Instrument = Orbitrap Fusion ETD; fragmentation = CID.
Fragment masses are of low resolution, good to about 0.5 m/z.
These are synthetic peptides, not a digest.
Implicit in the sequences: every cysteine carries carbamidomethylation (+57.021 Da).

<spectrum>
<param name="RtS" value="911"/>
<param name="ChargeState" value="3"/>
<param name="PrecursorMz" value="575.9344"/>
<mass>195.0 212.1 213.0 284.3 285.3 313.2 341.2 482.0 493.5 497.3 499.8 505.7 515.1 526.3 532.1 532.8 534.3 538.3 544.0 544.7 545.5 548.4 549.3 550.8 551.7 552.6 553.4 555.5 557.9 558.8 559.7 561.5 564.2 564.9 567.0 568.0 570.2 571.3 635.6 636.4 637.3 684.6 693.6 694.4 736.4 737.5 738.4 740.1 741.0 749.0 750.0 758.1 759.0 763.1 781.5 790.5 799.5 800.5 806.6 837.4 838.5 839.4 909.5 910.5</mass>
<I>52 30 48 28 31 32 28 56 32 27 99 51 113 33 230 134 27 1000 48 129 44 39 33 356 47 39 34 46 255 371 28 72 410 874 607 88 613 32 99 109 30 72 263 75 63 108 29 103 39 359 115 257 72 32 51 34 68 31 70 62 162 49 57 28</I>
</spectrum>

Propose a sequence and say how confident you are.
NPEDLECNENVKHK
Certainty: near certain, 99%

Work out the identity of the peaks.
195.0 b2-NH3
212.1 b2
284.3 y2
341.2 b3
515.1 y8(2+)
532.1 y13-H2O(3+)
538.3 y13(3+)
570.2 parent-H2O(3+)
635.6 y10(2+)
693.6 y11(2+)
736.4 y6-H2O
737.5 y6-NH3
738.4 y6-NH3 isotope
749.0 y12-H2O(2+)
758.1 y12(2+)
790.5 b13(2+)

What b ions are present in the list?
b2, b3 and b13.

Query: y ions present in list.
y2, y8, y10, y11, y12 and y13.